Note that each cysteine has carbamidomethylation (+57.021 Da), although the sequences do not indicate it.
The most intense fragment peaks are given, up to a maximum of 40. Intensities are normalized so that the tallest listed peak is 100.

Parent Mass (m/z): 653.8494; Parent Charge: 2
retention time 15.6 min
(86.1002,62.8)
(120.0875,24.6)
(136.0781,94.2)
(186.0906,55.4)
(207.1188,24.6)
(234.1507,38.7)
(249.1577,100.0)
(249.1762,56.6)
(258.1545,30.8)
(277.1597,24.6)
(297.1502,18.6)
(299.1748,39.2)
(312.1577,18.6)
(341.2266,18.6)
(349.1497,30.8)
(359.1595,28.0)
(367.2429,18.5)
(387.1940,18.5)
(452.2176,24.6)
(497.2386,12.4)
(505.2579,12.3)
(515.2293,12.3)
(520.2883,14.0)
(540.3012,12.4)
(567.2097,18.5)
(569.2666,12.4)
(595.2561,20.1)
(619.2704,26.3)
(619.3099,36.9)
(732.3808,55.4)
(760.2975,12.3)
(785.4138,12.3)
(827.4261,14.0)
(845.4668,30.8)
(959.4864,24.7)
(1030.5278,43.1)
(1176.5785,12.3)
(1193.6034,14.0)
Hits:
- IYANLLNTQEK [high]
Bond coverage: 7 of 10 | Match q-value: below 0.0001 | Precursor neutral mass: 1305.684 Da
Assignments: 136.0781 (immonium Y), 249.1577 (a2), 258.1545 (y2-H2O), 277.1597 (b2), 349.1497 (YAN internal), 387.1940 (y3-NH3), 505.2579 (y4), 619.3099 (y5), 732.3808 (y6), 785.4138 (b7-NH3), 827.4261 (y7-H2O), 845.4668 (y7), 959.4864 (y8), 1030.5278 (y9), 1176.5785 (y10-NH3), 1193.6034 (y10)

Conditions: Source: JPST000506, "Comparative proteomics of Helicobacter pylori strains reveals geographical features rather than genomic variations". Sample conditions: organism: Helicobacter pylori. Peptides were produced with trypsin as the protease.